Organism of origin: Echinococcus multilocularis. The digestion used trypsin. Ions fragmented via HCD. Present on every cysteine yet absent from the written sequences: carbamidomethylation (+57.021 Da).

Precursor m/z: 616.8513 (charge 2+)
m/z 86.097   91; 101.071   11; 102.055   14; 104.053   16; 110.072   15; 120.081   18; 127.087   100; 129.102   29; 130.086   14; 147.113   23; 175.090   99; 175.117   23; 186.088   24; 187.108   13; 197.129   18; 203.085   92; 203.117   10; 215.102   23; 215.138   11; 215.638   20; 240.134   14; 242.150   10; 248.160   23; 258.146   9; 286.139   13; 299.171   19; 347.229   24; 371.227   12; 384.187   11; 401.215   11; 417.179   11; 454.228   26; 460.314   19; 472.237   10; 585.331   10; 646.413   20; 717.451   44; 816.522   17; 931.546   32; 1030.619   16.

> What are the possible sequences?
AMVDVASVIVTK
Conf.: 0.99
Alternatives: none

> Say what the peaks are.
y1+: 147.113
y2+: 248.160
y3+: 347.229
y4+: 460.314
y6+: 646.413
y7+: 717.451
y8+: 816.522
y9+: 931.546
y10+: 1030.619
b2+: 203.085
b4+: 417.179
y1-H2O+: 129.102
y1-NH3+: 130.086
a2+: 175.090
internal SV: 187.108
internal VD: 215.102
internal VAS-H2O: 240.134
internal VAS: 258.146
internal DVA: 286.139
internal ASVI: 371.227
immonium L/I: 86.097
immonium M: 104.053

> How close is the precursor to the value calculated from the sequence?
The error is +2.8 ppm relative to the theoretical m/z of 616.8496.